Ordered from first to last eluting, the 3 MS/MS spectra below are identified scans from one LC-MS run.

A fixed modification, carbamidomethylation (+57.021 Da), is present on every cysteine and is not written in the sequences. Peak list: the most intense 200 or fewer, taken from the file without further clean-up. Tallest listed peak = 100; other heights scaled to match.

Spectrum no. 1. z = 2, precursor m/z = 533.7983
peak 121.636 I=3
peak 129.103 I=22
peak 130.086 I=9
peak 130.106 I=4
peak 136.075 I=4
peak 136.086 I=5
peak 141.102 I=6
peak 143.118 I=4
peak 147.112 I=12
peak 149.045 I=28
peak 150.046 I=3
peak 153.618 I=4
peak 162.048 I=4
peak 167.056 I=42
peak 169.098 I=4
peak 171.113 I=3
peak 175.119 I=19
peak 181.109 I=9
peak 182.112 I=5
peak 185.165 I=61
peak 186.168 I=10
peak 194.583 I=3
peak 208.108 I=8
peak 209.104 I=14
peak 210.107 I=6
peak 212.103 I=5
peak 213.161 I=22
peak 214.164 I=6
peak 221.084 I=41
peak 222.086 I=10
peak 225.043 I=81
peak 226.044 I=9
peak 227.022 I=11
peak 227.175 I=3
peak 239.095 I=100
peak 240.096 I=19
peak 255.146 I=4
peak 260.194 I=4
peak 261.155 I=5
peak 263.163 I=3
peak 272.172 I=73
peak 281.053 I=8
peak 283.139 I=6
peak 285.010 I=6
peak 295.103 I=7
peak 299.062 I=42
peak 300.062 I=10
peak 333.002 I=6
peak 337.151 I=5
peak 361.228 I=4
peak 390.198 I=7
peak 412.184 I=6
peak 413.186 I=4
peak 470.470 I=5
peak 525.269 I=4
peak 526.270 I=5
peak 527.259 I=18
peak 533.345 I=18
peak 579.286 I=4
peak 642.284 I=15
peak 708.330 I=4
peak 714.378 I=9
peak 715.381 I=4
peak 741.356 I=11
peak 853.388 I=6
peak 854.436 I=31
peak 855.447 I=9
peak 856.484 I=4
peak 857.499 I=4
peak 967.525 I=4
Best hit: VILVDHNEK
Confidence: 0.99
Assignments: 129.103 (y1-H2O), 130.086 (y1-NH3), 130.106 (y1-H2O iso1), 147.112 (y1), 185.165 (a2), 186.168 (a2 iso1), 213.161 (b2), 214.164 (b2 iso1), 390.198 (y3), 527.259 (y4), 642.284 (y5), 741.356 (y6), 854.436 (y7), 855.447 (y7 iso1), 967.525 (y8)

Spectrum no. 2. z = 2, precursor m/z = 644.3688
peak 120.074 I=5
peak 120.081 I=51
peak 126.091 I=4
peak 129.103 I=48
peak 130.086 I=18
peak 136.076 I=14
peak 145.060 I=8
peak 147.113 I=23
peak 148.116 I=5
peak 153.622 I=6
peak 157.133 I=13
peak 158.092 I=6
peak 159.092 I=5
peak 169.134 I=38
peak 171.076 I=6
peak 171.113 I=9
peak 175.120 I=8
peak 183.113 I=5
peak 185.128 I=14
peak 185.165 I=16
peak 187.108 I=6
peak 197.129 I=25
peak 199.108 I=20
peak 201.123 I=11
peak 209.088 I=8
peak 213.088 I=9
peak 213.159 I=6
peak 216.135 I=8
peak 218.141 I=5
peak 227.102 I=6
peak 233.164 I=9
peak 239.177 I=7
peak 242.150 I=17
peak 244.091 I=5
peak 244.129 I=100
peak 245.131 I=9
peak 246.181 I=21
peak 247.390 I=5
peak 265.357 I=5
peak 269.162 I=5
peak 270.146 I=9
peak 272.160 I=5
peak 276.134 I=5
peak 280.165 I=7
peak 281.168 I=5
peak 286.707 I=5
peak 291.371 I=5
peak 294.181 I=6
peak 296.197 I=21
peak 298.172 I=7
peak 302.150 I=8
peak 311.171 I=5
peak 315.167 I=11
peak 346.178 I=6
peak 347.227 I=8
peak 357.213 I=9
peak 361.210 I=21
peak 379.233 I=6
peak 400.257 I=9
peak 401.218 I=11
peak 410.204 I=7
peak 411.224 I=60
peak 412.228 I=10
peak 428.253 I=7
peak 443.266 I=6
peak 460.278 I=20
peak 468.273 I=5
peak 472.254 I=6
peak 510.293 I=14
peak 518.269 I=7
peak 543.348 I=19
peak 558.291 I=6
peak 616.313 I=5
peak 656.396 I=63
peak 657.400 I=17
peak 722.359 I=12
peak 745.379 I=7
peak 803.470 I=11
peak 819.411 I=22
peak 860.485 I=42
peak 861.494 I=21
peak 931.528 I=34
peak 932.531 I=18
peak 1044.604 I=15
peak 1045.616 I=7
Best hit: SGVLAGFPVVDVK
Confidence: 0.99
Assignments: 120.081 (imm(F)), 129.103 (y1-H2O), 130.086 (y1-NH3), 145.060 (b2), 147.113 (y1), 148.116 (y1 iso1), 157.133 (int LA-CO), 169.134 (int PV-CO), 185.128 (int LA), 185.165 (int VL-CO), 197.129 (int PV), 213.159 (int VL), 216.135 (a3), 242.150 (int LAG), 244.129 (b3), 245.131 (b3 iso1), 246.181 (y2), 276.134 (int AGF), 296.197 (int PVV), 302.150 (int GFP), 357.213 (b4), 361.210 (y3), 400.257 (a5), 401.218 (int GFPV), 411.224 (int PVVD), 412.228 (int PVVD iso1), 428.253 (b5), 443.266 (int FPVV), 460.278 (y4), 510.293 (int PVVDV), 656.396 (y6), 657.400 (y6 iso1), 803.470 (y7), 860.485 (y8), 861.494 (y8 iso1), 931.528 (y9), 932.531 (y9 iso1), 1044.604 (y10), 1045.616 (y10 iso1)

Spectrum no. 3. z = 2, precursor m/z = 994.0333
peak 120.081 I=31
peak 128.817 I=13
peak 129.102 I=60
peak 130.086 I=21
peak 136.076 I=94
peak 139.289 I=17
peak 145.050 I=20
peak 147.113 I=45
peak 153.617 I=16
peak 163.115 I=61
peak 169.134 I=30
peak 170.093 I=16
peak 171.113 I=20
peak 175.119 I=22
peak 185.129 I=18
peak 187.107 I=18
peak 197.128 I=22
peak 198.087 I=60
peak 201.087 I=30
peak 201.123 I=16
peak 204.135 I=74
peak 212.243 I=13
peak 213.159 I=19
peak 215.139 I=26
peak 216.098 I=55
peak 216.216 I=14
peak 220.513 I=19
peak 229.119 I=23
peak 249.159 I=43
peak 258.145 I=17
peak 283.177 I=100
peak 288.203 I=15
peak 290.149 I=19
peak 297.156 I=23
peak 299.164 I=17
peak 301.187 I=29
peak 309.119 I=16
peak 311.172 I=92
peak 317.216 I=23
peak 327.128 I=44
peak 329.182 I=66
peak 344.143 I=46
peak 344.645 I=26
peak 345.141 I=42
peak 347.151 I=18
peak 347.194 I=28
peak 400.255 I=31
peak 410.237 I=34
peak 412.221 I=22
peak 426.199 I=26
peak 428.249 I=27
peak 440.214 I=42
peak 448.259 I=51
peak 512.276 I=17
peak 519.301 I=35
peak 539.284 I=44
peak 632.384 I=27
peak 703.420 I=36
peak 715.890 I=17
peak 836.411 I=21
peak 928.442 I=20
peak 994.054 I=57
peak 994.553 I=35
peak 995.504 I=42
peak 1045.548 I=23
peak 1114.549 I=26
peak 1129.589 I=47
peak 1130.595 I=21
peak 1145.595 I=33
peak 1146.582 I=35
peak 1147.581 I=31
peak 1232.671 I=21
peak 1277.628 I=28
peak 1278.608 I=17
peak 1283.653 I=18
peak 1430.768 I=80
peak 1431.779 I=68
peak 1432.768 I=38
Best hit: GGTIVEPTSGNTGIALAMIGK
Confidence: 0.99
Assignments: 129.102 (y1-H2O), 130.086 (y1-NH3), 147.113 (y1), 187.107 (y2-NH3), 198.087 (b3-H2O), 204.135 (y2), 216.098 (b3), 301.187 (a4), 311.172 (b4-H2O), 317.216 (y3), 329.182 (b4), 400.255 (a5), 410.237 (b5-H2O), 428.249 (b5), 448.259 (y4), 519.301 (y5), 539.284 (b6-H2O), 632.384 (y6), 703.420 (y7), 715.890 (y15 2+), 1114.549 (b12), 1232.671 (y13), 1430.768 (y15), 1431.779 (y15 iso1)

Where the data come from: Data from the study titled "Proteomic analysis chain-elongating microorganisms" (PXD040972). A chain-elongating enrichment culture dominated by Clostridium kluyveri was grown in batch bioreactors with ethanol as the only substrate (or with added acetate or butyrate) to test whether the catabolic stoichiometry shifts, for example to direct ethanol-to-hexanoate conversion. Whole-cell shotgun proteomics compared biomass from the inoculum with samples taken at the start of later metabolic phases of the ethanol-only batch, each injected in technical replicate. The sample: organism: Clostridium kluyveri-dominated enrichment culture; material: cell pellet; medium: mineral medium. Digest: trypsin. Spectra were recorded on Q Exactive using HCD fragmentation.